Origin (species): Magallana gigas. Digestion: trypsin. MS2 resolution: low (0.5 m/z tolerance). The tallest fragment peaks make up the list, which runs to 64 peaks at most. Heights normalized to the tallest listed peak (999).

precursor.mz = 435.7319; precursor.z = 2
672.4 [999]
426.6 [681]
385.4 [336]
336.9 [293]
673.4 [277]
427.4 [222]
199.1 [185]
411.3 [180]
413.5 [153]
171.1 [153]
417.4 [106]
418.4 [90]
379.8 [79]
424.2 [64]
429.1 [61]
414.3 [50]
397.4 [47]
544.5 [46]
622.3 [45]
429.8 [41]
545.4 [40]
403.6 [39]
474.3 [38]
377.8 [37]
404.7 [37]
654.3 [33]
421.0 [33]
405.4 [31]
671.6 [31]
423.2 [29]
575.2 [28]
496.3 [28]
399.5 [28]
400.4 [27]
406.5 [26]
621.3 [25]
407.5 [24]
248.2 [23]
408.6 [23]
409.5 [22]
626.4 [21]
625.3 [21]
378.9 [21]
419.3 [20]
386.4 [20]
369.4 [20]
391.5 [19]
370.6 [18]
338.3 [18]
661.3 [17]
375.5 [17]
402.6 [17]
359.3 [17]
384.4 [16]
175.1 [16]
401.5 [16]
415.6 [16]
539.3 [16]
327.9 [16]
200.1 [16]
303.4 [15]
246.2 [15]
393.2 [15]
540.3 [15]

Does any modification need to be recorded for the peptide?
No, none to report.

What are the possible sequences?
#1 TPPTPTEK - 0.95

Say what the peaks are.
a2 at 171.1, b2 at 199.1, y6++ at 336.9, y7++ at 385.4, b4 at 397.4, p-H2O++ at 426.6, y4 at 474.3, y5 at 575.2, y6-H2O at 654.3, y6 at 672.4, y6 iso1 at 673.4

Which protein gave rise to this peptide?
Heme-binding protein 2 (CGI_10001109, K1PGA1), residues 135 to 142; the same sequence is also encoded elsewhere (other genes: 3).

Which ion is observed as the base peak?
m/z 672.4 is assigned as y6, that is, the last 6 residues (PTPTEK), charge 1+.

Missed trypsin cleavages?
Zero missed sites.